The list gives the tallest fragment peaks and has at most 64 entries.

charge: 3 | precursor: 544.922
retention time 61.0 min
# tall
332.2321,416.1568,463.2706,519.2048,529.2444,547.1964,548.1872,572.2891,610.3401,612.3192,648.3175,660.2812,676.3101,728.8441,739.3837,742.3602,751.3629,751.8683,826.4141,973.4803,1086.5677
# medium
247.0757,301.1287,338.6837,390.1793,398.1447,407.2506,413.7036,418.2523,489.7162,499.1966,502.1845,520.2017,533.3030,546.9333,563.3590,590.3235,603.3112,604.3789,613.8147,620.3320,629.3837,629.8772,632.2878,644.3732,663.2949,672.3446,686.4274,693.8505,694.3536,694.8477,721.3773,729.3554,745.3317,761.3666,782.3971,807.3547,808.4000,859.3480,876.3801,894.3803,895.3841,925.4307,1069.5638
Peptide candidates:
- MDYHLFSEFMK[+57.0215]K - likely, 65%
- MDYHLFSEFMKK[+57.0215] - unlikely, 10%
- none of these - unlikely, 25%
Localization is not certain.
Neutral mass: 1631.744 Da
Peak identities for the leading candidate:
y4	610.3401
y9 2+	612.3192
int(DYH)	416.1568
b5	660.2812
y11 2+ isotope	751.8683
b4	547.1964
y6	826.4141
y5	739.3837
y11 2+	751.3629
y3	463.2706
y7	973.4803
a4	519.2048
y11-H2O 2+	742.3602
y8	1086.5677
int(DYHL)	529.2444
y2	332.2321
b6	807.3547
y5-H2O	721.3773
a5	632.2878
y10 2+ isotope	694.3536
b7-H2O	876.3801
y10 2+	693.8505
y9-H2O 2+	603.3112
b2	247.0757
int(YH)	301.1287
y6-H2O	808.4000
b7	894.3803

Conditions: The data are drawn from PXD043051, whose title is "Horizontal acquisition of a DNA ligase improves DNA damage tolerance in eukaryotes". Derived from Adineta vaga. Sample conditions: material: whole animal soluble protein extract. The peptides come from proteins digested with trypsin. The measurements were made on timsTOF Pro.